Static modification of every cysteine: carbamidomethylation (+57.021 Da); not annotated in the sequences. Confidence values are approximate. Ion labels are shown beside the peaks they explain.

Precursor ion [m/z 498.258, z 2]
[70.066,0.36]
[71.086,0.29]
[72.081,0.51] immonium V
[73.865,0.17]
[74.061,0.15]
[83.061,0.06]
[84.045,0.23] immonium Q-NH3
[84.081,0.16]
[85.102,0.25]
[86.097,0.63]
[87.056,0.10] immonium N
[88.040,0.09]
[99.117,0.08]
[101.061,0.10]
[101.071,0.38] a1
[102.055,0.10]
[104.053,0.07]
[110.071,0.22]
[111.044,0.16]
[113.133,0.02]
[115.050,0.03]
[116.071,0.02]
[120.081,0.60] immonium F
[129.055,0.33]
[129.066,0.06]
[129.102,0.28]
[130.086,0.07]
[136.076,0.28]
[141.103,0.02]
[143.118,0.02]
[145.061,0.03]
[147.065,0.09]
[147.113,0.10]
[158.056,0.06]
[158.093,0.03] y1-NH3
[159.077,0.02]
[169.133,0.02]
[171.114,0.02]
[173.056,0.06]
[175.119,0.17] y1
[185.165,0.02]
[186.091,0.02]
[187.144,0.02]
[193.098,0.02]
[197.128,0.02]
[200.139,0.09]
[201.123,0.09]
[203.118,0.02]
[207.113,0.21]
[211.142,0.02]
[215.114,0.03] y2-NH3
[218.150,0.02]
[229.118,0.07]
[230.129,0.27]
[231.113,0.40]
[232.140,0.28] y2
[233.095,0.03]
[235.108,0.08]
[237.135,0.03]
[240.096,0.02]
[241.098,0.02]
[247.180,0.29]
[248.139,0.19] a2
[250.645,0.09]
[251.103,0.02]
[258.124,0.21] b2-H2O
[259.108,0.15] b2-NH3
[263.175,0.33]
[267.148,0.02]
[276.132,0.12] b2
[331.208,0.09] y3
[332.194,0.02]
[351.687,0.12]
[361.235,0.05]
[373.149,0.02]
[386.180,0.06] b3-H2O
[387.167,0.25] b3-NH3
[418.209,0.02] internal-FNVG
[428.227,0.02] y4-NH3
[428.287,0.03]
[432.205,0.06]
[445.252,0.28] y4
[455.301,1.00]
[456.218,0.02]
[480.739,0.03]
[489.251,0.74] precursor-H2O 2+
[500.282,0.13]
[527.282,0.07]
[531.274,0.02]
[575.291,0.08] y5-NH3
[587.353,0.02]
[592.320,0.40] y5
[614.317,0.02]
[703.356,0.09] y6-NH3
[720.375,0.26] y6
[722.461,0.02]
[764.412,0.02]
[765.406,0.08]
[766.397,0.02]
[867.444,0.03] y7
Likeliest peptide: QFQFNVGR
Match probability: 99%
Modified residues: none; Molecular formula: C45H66N14O12; Calculated monoisotopic mass: 994.4985 Da; Explained intensity: 39%; Backbone bonds with an ion: 7 of 7; Order taken from the database: none

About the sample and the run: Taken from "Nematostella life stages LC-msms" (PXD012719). Biological source: Nematostella vectensis. Protein digestion was performed with trypsin. The instrument in this experiment was Q Exactive; ions were fragmented by HCD.